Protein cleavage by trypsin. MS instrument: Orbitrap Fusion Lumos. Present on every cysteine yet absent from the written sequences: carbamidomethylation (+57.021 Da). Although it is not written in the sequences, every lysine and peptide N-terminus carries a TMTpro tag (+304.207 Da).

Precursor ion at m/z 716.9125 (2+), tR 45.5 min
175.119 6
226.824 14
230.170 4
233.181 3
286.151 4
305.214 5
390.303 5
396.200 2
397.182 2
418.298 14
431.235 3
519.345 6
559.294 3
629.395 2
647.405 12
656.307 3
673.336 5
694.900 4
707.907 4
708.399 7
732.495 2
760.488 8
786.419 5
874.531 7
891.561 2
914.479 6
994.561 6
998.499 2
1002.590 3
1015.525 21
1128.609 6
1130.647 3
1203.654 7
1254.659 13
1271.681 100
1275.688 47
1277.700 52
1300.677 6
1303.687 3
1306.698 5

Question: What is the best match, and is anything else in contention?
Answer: LTQLNQQQR
Confidence: 99%

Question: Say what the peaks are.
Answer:
1015.525,y8
418.298,b1
647.405,b3
760.488,b4
874.531,b5
708.399,p-NH3(2+)
519.345,b2
175.119,y1
914.479,y7
786.419,y6
390.303,a1
673.336,y5
305.214,tag ion
286.151,y2-NH3
707.907,p-H2O(2+)
656.307,y5-NH3
559.294,y4
431.235,y3
1130.647,b7
1002.590,b6
998.499,y8-NH3
732.495,a4
629.395,b3-H2O

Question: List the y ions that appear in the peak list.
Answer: y1, y3, y4, y5, y6, y7 and y8.

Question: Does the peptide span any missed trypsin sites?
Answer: Missed sites: 0.

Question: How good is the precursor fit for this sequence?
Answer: The deviation from the calculated m/z of 716.9132 is -1.0 ppm.

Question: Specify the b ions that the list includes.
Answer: b1, b2, b3, b4, b5, b6 and b7.